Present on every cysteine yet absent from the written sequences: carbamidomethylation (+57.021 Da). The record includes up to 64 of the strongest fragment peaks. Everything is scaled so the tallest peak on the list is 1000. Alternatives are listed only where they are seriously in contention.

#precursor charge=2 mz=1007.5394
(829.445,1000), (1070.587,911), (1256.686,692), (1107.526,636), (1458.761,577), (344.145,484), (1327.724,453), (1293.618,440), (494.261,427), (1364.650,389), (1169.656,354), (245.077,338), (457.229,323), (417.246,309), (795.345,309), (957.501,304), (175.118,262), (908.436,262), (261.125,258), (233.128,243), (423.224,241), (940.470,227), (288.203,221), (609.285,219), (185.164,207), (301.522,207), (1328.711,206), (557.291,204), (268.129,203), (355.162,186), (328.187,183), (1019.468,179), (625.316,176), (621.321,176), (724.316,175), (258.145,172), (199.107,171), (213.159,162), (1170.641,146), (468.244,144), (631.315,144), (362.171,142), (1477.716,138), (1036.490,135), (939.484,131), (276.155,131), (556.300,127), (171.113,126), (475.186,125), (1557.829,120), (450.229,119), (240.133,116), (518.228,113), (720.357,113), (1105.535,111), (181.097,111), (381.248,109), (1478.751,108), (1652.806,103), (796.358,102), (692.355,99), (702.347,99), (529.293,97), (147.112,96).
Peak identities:
175.12  y1
288.20  y2
417.25  y3
829.45  y7
957.50  y8
1070.59  y9
1169.66  y10
1256.69  y11
1327.72  y12
1458.76  y13
1557.83  y14
213.16  b2
328.19  b3
457.23  b4
556.30  b5
939.48  y8-H2O
940.47  y8-NH3
185.16  a2
171.11  internal PT-CO
181.10  internal PT-H2O
199.11  internal PT
240.13  internal ASV-H2O
245.08  internal DE
258.15  internal ASV
344.15  internal VDE
475.19  internal DEVM
Best hit: LVDEVMASVLQPTVDELR, highly likely, 90%
Elemental formula: C87H148N22O30S | Calculated monoisotopic mass: 2013.0452 Da | Share of listed intensity explained: 53% | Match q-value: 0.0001 | Protein: Phosphoribosylamine--glycine ligase (purD, A0ABY6IAW5) | Taxon: Streptomyces peucetius | Neutral mass: 2013.064 Da | Stretches of unproven order: L1-V2, P12-D15

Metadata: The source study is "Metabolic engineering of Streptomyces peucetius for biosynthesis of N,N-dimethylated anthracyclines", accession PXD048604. The sample originates from Streptomyces peucetius subsp. caesius. The protein sample was treated with trypsin for digestion. Acquisition details: instrument Q Exactive HF, fragmentation HCD.